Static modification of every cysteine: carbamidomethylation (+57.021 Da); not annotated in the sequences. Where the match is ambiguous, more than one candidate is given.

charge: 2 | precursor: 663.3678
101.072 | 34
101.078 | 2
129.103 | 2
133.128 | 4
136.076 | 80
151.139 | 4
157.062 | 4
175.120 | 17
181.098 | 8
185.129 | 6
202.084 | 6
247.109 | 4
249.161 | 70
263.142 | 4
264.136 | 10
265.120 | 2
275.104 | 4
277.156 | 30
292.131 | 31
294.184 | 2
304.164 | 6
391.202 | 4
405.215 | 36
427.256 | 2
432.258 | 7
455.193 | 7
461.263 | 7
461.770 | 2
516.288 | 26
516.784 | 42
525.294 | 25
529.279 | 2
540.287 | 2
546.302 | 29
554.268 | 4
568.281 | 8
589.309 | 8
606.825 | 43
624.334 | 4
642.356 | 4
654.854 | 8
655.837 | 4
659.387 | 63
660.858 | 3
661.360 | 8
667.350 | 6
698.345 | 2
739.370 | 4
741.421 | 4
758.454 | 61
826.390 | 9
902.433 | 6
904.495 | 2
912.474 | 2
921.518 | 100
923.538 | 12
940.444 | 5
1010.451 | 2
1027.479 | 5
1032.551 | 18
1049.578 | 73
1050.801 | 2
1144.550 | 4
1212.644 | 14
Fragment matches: 175.120 y1 +R, 304.164 y2 +E, 432.258 y3 +K, 546.302 y4 +N, 659.387 y5 +I, 758.454 y6 +V, 921.518 y7 +Y, 461.263 y7 2+, 1049.578 y8 +Q, 525.294 y8 2+, 1212.644 y9 +Y, 606.825 y9 2+, 277.156 b2 +IY, 405.215 b3 +Q, 568.281 b4 +Y, 667.350 b5 +V, 529.279 y4-NH3, 642.356 y5-NH3, 904.495 y7-NH3, 1032.551 y8-NH3, 516.288 y8-H2O 2+, 516.784 y8-NH3 2+, 249.161 a2, 540.287 a4, 654.854 p-NH3 2+, 263.142 internal YV, 264.136 internal YQ-CO, 292.131 internal YQ, 391.202 internal QYV, 455.193 internal YQY, 101.072 Q immonium, 136.076 Y immonium
Proposed peptide: IYQYVINKER (prob. 99%)
PTMs: none
Molecular formula: C61H96N16O17
Monoisotopic mass: 1324.7139 Da
Mass error: +5.4 ppm
Matched intensity: 87%
From protein: CTP synthase 1 (CTPS1, P17812)
Location: 93-102
Species: Homo sapiens

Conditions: Derived from Homo sapiens. The study asks which proteins lenalidomide targets for ubiquitination and degradation in myeloid cells relevant to del(5q) myelodysplastic syndrome. Triplex SILAC-labelled cells treated with DMSO or lenalidomide at several doses were mixed and analysed both after diGly (K-ε-GG) ubiquitin remnant enrichment and at the whole proteome level, each with two label-swapped replicates and basic reversed-phase fractionation. Sample details: extract: whole proteome; method: triplex SILAC (light/medium/heavy), basic reversed-phase fractionation, Q Exactive; silac mix: light DMSO, medium lenalidomide 1 uM, heavy lenalidomide 10 uM; fraction: 14. Digestion: trypsin. Ion dissociation was performed by HCD.